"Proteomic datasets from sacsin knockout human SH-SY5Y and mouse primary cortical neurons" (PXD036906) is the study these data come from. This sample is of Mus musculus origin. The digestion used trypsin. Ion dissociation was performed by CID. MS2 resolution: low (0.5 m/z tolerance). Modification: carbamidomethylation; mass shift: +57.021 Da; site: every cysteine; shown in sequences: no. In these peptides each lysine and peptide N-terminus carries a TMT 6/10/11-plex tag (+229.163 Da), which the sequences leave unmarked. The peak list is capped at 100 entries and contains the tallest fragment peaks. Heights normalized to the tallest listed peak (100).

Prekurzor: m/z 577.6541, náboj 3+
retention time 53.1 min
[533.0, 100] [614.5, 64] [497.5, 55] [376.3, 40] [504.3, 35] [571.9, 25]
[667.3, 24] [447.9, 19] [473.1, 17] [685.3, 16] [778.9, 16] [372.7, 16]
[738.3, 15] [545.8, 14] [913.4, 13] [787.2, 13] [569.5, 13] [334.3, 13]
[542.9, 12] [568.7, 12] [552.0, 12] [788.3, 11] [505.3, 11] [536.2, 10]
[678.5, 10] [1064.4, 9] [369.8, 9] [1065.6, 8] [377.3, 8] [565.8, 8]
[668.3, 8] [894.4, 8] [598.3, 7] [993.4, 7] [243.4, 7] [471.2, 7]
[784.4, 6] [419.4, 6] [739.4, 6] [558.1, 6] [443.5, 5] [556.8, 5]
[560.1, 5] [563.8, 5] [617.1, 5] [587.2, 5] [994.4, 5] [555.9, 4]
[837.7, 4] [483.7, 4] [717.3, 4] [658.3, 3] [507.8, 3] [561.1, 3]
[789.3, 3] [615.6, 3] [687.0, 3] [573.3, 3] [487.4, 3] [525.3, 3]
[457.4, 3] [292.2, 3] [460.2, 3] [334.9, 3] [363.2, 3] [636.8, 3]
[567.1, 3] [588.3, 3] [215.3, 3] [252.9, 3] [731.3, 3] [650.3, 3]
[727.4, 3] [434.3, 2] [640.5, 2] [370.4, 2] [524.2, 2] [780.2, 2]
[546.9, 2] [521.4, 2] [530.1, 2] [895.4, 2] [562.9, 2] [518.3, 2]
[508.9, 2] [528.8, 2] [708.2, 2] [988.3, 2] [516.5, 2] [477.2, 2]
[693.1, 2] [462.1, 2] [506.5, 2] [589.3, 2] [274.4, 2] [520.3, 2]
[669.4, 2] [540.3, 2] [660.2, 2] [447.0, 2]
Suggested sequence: TSQQGYVAYQK (very strong)
Calculated monoisotopic mass: 1729.9405 Da; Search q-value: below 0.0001; Source protein: Ubiquitin carboxyl-terminal hydrolase 48 (Usp48, Q3V0C5); Residues: 936-946; Measured neutral mass: 1729.940 Da
Identified fragments:
m/z 533.0: b8++
m/z 614.5: b9++
m/z 497.5: b7++
m/z 376.3: y1
m/z 504.3: y2
m/z 571.9: parent-H2O+++
m/z 667.3: y3
m/z 447.9: b6++
m/z 738.3: y4
m/z 334.3: y3++
m/z 505.3: y2 isotope
m/z 678.5: b10++
m/z 1064.4: b8
m/z 369.8: y4++
m/z 377.3: y1 isotope
m/z 668.3: y3 isotope
m/z 894.4: b6
m/z 993.4: b7
m/z 739.4: y4 isotope
m/z 994.4: b7 isotope
m/z 731.3: b5
m/z 895.4: b6 isotope
m/z 518.3: a3